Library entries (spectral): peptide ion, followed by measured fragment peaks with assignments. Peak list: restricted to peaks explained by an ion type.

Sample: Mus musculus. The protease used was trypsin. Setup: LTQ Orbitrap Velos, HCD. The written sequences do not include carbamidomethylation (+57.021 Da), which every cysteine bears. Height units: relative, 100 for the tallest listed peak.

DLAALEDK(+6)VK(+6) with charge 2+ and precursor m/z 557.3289
[115.087,4] [internal AA-CO]
[135.123,16] [y1-H2O]
[136.107,2] [y1-NH3]
[143.082,5] [internal AA]
[153.133,7] [y1]
[157.134,5] [internal LA-CO]
[185.129,5] [internal LA]
[201.124,100] [a2]
[229.118,48] [b2]
[243.134,2] [internal LE]
[250.149,8] [internal DK(+6)]
[252.203,2] [y2]
[256.165,4] [internal LAA]
[300.155,22] [b3]
[358.161,4] [internal LED]
[361.183,2] [internal EDK(+6)-H2O]
[371.193,7] [b4]
[372.239,5] [y6++]
[379.193,4] [internal EDK(+6)]
[386.318,9] [y3]
[407.757,1] [y7++]
[429.200,2] [internal ALED]
[443.277,4] [y8++]
[478.259,2] [internal EDK(+6)V]
[499.819,1] [y9++]
[501.342,9] [y4]
[612.376,2] [y5-H2O]
[630.387,16] [y5]
[743.471,19] [y6]
[814.508,24] [y7]
[885.543,29] [y8]
ID confidence: confident

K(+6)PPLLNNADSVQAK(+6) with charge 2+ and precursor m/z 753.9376
[101.071,31] [immonium Q]
[135.123,66] [y1-H2O]
[136.107,8] [y1-NH3]
[153.133,23] [y1]
[206.160,6] [y2-H2O]
[224.169,26] [y2]
[232.175,13] [b2]
[335.201,9] [y3-NH3]
[352.231,9] [y3]
[538.331,11] [y5]
[686.882,100] [y13++]
[744.935,11] [parent-H2O++]
[952.481,9] [y9]
[969.548,11] [b9]
[1275.697,35] [y12]
ID confidence: confident